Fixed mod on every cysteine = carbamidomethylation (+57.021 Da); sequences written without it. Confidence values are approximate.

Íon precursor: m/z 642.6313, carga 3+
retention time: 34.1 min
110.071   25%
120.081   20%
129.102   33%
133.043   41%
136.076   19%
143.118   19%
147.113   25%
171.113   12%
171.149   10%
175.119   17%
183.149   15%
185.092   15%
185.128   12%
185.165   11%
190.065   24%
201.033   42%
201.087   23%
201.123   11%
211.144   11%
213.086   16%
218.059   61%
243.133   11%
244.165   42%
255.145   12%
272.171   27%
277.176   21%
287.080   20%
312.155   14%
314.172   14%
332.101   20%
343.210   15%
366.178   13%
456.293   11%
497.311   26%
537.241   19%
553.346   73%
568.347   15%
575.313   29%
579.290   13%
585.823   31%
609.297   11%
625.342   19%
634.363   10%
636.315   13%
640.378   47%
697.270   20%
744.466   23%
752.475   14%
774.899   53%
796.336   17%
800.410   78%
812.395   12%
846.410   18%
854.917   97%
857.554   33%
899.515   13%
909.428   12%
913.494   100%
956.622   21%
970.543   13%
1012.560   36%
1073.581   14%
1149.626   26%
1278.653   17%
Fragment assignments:
y1: 175.12
y2: 272.17
y3: 343.21
y4: 456.29
y5: 553.35
y5++: 277.18
y6: 640.38
y7: 800.41
y8: 913.49
y9: 1012.56
y10: 1149.63
y10++: 575.31
y11: 1278.65
y14++: 774.90
y15++: 854.92
b2: 218.06
y2-NH3: 255.15
y15-NH3++: 846.41
a2: 190.07
int. PL-CO: 183.15
int. SP: 185.09
int. LA: 185.13
int. PL: 211.14
int. CGN: 332.10
int. VEH: 366.18
immonium H: 110.07
immonium C(cam): 133.04
Shortlist:
#1 GCCGNVEHVLCSPLAPR: firm, 99%
Explained intensity: 57% | Bond coverage: 13 of 16 | Neutral mass: 1924.872 Da | Residues whose order the peaks leave open: G1-C2, G4-V6

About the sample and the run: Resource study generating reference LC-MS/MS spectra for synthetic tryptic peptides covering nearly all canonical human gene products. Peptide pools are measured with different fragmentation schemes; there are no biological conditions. Recorded for this sample: run type: standard. Dissociation method: HCD. Origin: chemical peptide synthesis.